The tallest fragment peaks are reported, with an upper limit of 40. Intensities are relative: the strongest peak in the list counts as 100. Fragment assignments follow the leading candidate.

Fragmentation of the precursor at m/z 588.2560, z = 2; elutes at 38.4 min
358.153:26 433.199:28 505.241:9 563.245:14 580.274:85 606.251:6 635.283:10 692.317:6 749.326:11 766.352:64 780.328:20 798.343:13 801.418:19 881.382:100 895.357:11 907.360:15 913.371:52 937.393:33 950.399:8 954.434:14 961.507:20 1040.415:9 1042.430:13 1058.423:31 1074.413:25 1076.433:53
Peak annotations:
- 580.27: y4
- 798.34: y5
- 913.37: y6
- 1076.43: y7
- 563.25: y4-NH3
- 780.33: y5-H2O
- 895.36: y6-H2O
- 1058.42: y7-H2O
Rank 1: VYDW(diox)FEER (confidence 60%)
Neutral mass: 1174.497 Da

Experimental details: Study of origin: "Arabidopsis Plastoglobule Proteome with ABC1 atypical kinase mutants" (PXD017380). The sample comes from Arabidopsis thaliana. Conditions of this sample: strain: Col-0; time: 2.5 weeks growth; medium: soil, 16 hour photoperiod. Proteolysis: trypsin. These spectra were measured on Q Exactive.